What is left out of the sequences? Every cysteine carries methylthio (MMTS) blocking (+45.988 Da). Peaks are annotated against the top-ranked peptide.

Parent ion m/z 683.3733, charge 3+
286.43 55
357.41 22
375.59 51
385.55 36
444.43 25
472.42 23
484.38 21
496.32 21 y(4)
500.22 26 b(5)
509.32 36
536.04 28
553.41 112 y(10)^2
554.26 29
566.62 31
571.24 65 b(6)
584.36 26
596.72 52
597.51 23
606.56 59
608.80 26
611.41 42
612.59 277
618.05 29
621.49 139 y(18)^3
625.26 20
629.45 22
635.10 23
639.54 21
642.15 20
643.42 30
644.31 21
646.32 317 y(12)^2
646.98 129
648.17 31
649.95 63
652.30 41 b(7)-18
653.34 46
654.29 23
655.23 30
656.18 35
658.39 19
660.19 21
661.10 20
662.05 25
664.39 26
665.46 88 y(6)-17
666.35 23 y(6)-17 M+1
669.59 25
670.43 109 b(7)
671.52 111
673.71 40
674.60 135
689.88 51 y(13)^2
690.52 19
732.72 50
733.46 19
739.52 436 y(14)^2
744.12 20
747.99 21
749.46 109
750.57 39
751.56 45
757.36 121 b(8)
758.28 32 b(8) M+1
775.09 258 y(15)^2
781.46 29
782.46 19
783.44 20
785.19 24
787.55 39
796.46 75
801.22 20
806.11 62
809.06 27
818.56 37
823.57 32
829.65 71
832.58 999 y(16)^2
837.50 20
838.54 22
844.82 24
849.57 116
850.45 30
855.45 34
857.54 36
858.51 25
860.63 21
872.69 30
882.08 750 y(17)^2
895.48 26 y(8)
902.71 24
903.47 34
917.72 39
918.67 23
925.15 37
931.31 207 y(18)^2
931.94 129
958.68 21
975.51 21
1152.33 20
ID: GEVVDAVSGEPLVNSVIHVK
Conf.: 99%
PTMs: none; Molecular formula: C90H150N24O30; Calculated mass: 2047.0950 Da; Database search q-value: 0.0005; Protein: Peptidase M14 domain-containing protein (BEMITA_LOCUS1844, A0A9N9ZZ01); Protein positions: 353-372; Taxon: Bemisia tabaci; Neutral mass: 2047.098 Da

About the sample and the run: Sampled organism(s): Bemisia tabaci. Recorded for this sample: material: whole adult insects; medium: cotton seedlings. Proteolytic enzyme: trypsin. The instrument used was LTQ Orbitrap Velos. Fragment masses are of low resolution, good to about 0.5 m/z.